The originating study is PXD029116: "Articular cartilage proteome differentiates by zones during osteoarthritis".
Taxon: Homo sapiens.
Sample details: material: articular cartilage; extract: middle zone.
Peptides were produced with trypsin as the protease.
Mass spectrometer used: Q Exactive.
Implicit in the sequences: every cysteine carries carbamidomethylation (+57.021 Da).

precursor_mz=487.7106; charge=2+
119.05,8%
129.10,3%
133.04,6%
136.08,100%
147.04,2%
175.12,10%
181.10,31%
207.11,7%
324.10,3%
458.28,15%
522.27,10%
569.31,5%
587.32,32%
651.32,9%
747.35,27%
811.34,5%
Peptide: YCESIM(+15.99)R
Estimated confidence: 0.99
PTMs: oxidation on M6; Chemical formula: C39H63N11O14S2; Calculated monoisotopic mass: 973.3997 Da; Protein match: Angiogenin (ANG, P03950); Location: 49-55; Neutral mass: 973.407 Da
Annotated peaks:
- 136.08: immonium Y
- 587.32: y5-64
- 747.35: y6-64
- 458.28: y4-64
- 522.27: y4
- 175.12: y1
- 651.32: y5
- 133.04: immonium C(cam)
- 811.34: y6
- 324.10: b2